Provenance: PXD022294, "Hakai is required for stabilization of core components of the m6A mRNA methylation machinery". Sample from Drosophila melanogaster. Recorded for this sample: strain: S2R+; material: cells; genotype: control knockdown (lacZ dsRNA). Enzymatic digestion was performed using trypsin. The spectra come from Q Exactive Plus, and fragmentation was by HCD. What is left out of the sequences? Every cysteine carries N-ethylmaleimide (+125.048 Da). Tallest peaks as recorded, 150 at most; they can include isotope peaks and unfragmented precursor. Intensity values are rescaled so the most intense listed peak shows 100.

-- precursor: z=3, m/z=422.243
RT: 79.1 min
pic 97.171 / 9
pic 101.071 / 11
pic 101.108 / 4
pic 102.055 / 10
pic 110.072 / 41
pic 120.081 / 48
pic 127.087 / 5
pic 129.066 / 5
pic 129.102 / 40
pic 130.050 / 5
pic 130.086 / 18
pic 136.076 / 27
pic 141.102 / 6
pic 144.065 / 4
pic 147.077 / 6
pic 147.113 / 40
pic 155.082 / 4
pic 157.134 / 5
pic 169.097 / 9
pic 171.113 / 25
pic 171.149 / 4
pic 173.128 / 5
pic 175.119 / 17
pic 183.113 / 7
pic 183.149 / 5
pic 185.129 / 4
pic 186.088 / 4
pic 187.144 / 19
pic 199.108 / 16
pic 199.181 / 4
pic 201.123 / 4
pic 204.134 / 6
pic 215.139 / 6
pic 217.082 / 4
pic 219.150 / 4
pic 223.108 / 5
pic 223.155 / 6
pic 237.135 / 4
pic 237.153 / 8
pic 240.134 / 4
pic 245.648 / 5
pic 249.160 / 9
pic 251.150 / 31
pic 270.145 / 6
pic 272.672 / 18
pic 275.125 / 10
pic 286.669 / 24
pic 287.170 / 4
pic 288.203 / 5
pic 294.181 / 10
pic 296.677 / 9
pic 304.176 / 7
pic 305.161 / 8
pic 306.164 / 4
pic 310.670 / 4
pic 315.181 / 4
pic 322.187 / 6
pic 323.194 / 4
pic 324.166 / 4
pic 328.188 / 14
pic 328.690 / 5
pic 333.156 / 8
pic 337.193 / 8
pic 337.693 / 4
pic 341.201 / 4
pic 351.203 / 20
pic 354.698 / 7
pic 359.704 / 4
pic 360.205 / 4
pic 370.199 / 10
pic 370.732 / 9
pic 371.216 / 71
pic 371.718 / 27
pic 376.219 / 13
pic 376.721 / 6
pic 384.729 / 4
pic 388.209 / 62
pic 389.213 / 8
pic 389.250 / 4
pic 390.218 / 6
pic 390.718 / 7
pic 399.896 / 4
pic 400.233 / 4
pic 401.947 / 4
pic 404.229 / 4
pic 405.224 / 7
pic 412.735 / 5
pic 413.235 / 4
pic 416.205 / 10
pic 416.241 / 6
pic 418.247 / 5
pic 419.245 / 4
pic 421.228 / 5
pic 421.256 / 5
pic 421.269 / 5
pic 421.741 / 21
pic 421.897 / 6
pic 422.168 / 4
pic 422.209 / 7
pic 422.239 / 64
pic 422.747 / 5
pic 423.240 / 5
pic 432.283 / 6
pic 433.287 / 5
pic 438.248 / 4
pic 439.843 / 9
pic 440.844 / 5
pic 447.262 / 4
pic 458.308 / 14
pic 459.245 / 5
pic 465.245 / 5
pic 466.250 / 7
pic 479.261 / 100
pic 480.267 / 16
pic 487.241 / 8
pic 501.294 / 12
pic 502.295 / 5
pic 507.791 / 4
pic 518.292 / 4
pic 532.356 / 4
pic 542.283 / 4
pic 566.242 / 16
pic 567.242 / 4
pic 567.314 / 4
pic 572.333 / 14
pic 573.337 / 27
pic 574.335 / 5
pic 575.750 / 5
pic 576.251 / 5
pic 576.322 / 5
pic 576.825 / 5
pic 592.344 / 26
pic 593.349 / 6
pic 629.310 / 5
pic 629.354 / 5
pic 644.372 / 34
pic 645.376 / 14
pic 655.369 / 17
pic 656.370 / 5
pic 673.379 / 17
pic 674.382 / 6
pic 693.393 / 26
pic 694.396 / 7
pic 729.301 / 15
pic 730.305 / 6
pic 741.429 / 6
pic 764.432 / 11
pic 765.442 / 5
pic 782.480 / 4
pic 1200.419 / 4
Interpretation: LHHIATLGAGFK
Estimated confidence: firm
Mods: none; Molecular formula: C59H93N17O14; Monoisotopic mass: 1263.7088 Da; Explained intensity: 50%; Cleavages seen: 10 of 11; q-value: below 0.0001; Protein match: DNA repair protein Rev1 (Rev1, Q9W0P2); Residues: 228-239; Taxon: Drosophila melanogaster; Measured neutral mass: 1263.707 Da; Order taken from the database: G8-A9
Ion assignments: 101.071 int. GA-CO, 101.108 imm K, 110.072 imm H, 120.081 imm F, 129.066 int. GA, 129.102 y1-H2O+, 130.086 y1-NH3+, 147.113 y1+, 157.134 int. IA-CO, 171.113 int. LG, 185.129 int. IA, 186.088 int. GAG, 187.144 int. TL-CO, 215.139 int. TL, 223.155 a2+, 240.134 y5++, 251.150 b2+, 275.125 int. HH, 286.669 b5++, 287.170 b5++ isotope, 294.181 y2+, 296.677 y6++, 322.187 int. HIA, 328.188 b6-H2O++, 328.690 b6-H2O++ isotope, 333.156 int. GAGF, 337.193 b6++, 337.693 b6++ isotope, 351.203 y3+, 370.199 b3-H2O+, 384.729 b7-H2O++, 388.209 b3+, 389.213 b3+ isotope, 404.229 y4-H2O+, 416.241 precursor-H2O+++, 459.245 int. HHIA, 479.261 y5+, 480.267 y5+ isotope, 501.294 b4+, 502.295 b4+ isotope, 507.791 y10++, 567.314 y11-H2O++, 572.333 b5+, 576.322 y11++, 576.825 y11++ isotope, 592.344 y6+, 593.349 y6+ isotope, 655.369 b6-H2O+, 656.370 b6-H2O+ isotope, 673.379 b6+, 674.382 b6+ isotope, 693.393 y7+, 694.396 y7+ isotope, 764.432 y8+, 765.442 y8+ isotope